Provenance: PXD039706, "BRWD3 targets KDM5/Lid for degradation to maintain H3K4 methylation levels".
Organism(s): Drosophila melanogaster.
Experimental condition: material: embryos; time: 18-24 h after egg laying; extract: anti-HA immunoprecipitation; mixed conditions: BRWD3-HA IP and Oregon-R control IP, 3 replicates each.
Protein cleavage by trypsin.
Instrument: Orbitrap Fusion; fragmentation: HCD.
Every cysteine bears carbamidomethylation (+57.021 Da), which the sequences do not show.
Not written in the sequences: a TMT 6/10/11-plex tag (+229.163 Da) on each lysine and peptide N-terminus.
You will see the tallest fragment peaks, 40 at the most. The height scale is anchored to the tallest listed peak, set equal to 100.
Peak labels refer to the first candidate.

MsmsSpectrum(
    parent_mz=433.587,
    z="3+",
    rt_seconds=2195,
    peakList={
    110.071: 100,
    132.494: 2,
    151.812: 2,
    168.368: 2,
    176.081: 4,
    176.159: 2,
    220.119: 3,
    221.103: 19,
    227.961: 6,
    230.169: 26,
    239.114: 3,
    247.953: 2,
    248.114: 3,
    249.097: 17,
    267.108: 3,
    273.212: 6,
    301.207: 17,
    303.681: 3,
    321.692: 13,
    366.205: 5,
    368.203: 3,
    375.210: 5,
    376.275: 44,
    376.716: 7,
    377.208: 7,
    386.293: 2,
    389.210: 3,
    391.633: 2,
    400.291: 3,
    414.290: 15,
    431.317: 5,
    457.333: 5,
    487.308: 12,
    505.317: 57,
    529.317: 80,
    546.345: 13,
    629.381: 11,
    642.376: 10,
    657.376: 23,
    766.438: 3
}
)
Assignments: 110.071 -> imm. H, 230.169 -> whole tag, 239.114 -> internal HE-CO, 249.097 -> internal HE-H2O, 267.108 -> internal HE, 273.212 -> a1, 301.207 -> b1, 321.692 -> y3++, 376.275 -> y1, 376.716 -> y4-H2O++, 377.208 -> y4-NH3++, 386.293 -> a2, 389.210 -> b5-NH3++, 414.290 -> b2, 487.308 -> y2-H2O, 505.317 -> y2, 529.317 -> b3, 629.381 -> a4, 642.376 -> y3, 657.376 -> b4
Candidate peptides:
* ALDQHEK	toss-up, 60%
* AIDQHEK	toss-up, 40%
Neutral mass: 1297.739 Da